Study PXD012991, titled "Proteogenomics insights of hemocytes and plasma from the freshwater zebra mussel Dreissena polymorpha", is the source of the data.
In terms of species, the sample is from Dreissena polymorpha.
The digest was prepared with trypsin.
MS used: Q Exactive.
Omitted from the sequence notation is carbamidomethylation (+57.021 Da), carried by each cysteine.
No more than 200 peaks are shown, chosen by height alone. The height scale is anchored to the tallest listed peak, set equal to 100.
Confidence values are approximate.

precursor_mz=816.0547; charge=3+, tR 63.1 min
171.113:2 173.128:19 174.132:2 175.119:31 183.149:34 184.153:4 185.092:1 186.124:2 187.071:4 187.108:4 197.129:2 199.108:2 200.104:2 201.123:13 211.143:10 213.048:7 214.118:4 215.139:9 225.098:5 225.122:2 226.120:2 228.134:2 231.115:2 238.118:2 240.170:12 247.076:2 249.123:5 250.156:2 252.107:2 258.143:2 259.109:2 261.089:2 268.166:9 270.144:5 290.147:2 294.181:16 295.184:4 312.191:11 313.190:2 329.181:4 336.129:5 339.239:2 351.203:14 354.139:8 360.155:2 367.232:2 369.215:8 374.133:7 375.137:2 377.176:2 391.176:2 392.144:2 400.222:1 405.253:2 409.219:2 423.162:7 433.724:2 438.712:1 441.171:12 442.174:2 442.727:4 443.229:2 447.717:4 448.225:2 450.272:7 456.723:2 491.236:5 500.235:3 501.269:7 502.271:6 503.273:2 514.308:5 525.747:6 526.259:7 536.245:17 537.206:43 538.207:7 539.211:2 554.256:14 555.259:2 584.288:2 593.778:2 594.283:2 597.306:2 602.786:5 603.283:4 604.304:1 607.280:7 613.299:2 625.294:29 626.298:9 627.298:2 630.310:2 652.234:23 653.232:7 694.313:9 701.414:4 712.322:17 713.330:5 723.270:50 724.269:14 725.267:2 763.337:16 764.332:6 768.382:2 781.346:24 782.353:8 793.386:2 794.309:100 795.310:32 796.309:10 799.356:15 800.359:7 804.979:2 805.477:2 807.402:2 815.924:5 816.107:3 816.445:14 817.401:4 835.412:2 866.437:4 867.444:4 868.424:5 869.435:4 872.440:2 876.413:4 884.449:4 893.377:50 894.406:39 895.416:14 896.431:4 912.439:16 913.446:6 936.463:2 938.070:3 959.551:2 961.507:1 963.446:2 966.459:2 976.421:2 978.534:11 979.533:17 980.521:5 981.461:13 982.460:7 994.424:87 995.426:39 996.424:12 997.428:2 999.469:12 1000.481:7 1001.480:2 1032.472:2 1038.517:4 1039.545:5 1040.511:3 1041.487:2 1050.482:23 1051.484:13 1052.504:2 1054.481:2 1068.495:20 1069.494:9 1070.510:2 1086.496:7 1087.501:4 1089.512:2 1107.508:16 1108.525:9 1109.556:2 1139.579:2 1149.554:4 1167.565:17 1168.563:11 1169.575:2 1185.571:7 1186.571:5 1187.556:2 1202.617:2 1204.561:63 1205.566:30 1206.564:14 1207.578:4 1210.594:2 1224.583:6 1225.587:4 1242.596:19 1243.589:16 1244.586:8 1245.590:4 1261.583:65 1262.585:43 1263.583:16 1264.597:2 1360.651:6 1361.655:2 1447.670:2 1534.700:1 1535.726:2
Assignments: 794.309 -> y7, 994.424 -> y9, 1261.583 -> y12, 1204.561 -> y11, 893.377 -> y8, 723.270 -> y6, 1262.585 -> y12 isotope, 537.206 -> y4, 995.426 -> y9 isotope, 183.149 -> int PI-CO, 795.310 -> y7 isotope, 175.119 -> y1, 1205.566 -> y11 isotope, 625.294 -> b6, 781.346 -> b8-H2O, 652.234 -> y5, 1068.495 -> b11-H2O, 1242.596 -> b13, 173.128 -> int SL-CO, 536.245 -> b5-H2O, 1167.565 -> b12-H2O, 712.322 -> b7, 294.181 -> int PIT-H2O, 912.439 -> b9, 1243.589 -> b13 isotope, 1263.583 -> y12 2nd isotope, 1107.508 -> y10, 799.356 -> b8, 724.269 -> y6 isotope, 1206.564 -> y11 2nd isotope, 554.256 -> b5, 981.461 -> b10-H2O, 201.123 -> int SL, 999.469 -> b10, 996.424 -> y9 2nd isotope, 441.171 -> b4, 312.191 -> int PIT, 1168.563 -> b12-H2O isotope, 211.143 -> int PI, 796.309 -> y7 2nd isotope, 694.313 -> b7-H2O, 268.166 -> int GPI, 1069.494 -> b11-H2O isotope, 215.139 -> int IT, 626.298 -> b6 isotope, 354.139 -> b3, 782.353 -> b8-H2O isotope, 1244.586 -> b13 2nd isotope, 369.215 -> int GPIT, 982.460 -> b10-H2O isotope, 1185.571 -> b12, 538.207 -> y4 isotope, 1086.496 -> b11, 526.259 -> a5, 800.359 -> b8 isotope, 653.232 -> y5 isotope, 423.162 -> b4-H2O, 607.280 -> b6-H2O, 1000.481 -> b10 isotope, 1224.583 -> b13-H2O, 913.446 -> b9 isotope, 1360.651 -> y13, 602.786 -> y11 2+, 713.330 -> b7 isotope, 336.129 -> b3-H2O, 225.098 -> int HS, 1186.571 -> b12 isotope, 491.236 -> b10-H2O 2+, 1087.501 -> b11 isotope, 447.717 -> b9-H2O 2+, 187.071 -> int AD, 1225.587 -> b13-H2O isotope, 184.153 -> int PI-CO isotope, 1207.578 -> y11 3rd isotope, 603.283 -> y11 2+ isotope, 884.449 -> a9, 1245.590 -> b13 3rd isotope, 295.184 -> int PIT-H2O isotope, 187.108 -> int SV, 500.235 -> b10 2+, 1169.575 -> b12-H2O 2nd isotope, 377.176 -> y3, 555.259 -> b5 isotope, 1447.670 -> y14, 391.176 -> b8-H2O 2+, 1264.597 -> y12 3rd isotope, 768.382 -> b16-H2O 2+, 584.288 -> b12-H2O 2+, 976.421 -> y9-H2O, 197.129 -> int IT-H2O, 997.428 -> y9 3rd isotope, 290.147 -> y2, 360.155 -> y3-NH3, 594.283 -> y11-H2O 2+ isotope, 1001.480 -> b10 2nd isotope, 539.211 -> y4 2nd isotope, 174.132 -> int SL-CO isotope, 725.267 -> y6 2nd isotope, 409.219 -> int HSLA, 1361.655 -> y13 isotope, 456.723 -> b9 2+, 171.113 -> int VA, 627.298 -> b6 2nd isotope, 593.778 -> y11-H2O 2+, 442.174 -> b4 isotope, 367.232 -> int VGPI, 1534.700 -> y15
Rank 1: SEHSLASSLSSVGPITVAADCSDR, 0.99
Modified residues: only the fixed ones | Molecular formula: C99H164N30O40S | Calculated mass: 2445.1442 Da | Precursor mass error: -0.8 ppm | From protein: Peptidase C1A papain C-terminal domain-containing protein (DPMN_152317, A0A9D4FH91) | Protein positions: 49-72 | Organism: Dreissena polymorpha | Observed mass: 2445.142 Da